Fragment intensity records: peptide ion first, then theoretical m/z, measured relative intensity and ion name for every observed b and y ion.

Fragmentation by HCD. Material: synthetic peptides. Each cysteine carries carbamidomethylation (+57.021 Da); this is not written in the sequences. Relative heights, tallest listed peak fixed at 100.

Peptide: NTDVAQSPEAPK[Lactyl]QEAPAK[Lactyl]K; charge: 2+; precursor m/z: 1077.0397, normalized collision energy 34
147.11 7 y1
216.10 74 b2
331.12 57 b3
347.23 23 y2
418.27 10 y3
430.19 32 b4
501.23 23 b5
515.32 100 y4
586.36 29 y5
715.40 15 y6
1140.63 65 y9
1211.66 19 y10
1437.76 64 y12
1524.79 22 y13

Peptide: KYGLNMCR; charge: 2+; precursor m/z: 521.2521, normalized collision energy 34
175.12 9 y1
292.17 5 b2
335.15 2 y2
349.19 1 b3
466.19 5 y3
576.31 1 b5
580.23 14 y4
693.32 8 y5
750.34 93 y6
913.40 100 y7

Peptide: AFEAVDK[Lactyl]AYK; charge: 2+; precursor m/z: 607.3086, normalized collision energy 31
147.11 45 y1
219.11 100 b2
310.18 23 y2
348.16 52 b3
348.68 2 y5^2+
381.21 22 y3
398.22 6 y6^2+
417.21 2 b7^2+
419.19 11 b4
518.26 2 b5
534.26 2 b9^2+
571.79 1 y9^2+
581.33 25 y4
633.29 1 b6
696.36 48 y5
795.42 39 y6
833.40 1 b7
866.46 63 y7
904.44 1 b8
995.50 66 y8
1067.50 1 b9
1142.57 2 y9